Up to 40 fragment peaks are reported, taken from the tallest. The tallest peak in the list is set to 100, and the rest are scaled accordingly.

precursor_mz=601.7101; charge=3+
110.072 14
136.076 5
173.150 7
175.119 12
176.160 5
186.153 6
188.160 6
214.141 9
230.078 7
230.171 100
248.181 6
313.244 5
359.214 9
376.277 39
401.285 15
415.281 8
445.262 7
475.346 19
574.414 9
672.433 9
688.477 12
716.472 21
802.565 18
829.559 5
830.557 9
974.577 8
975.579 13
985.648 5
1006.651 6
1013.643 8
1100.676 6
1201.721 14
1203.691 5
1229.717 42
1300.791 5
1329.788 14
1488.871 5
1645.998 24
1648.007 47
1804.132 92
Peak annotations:
mz,ion
376.28,y1 +K[+229.1629]
475.35,y2 +V
574.41,y3 +V
974.58,y7
359.21,b1 +[+229.1629]-E
716.47,b2 +K[+229.1629]
829.56,b3 +L
415.28,b3^2
1013.64,b5 +PS
1100.68,b6 +S
1229.72,b7 +E
688.48,a2
985.65,a5
1201.72,a7
230.17,cleaved tag
Candidates, best first: {"[+229.1629]-EK[+229.1629]LPSSEVVK[+229.1629]": "high"}
Calculated mass: 1802.1122 Da | Error: -2.1 ppm | Intensity explained: 46% | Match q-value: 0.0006 | Protein: TRAF-interacting protein with FHA domain-containing protein A (TIFA, Q96CG3) | Protein positions: 39-48 | Residues the ladder does not order: P4-S5

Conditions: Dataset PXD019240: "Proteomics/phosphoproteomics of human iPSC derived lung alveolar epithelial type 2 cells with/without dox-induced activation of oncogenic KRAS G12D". The sample originates from Homo sapiens. Conditions of this sample: strain: iPSC line with NKX2-1 GFP and SFTPC tdTomato reporters; material: iPSC-derived alveolar epithelial type 2 cells; genotype: doxycycline-inducible KRAS G12D in AAVS1; extract: whole proteome; tmt mix: doxycycline vs vehicle. Digest: trypsin. Recorded on Q Exactive HF-X. Processing: isotope clusters collapsed and converted to charge 1; other peaks left as measured.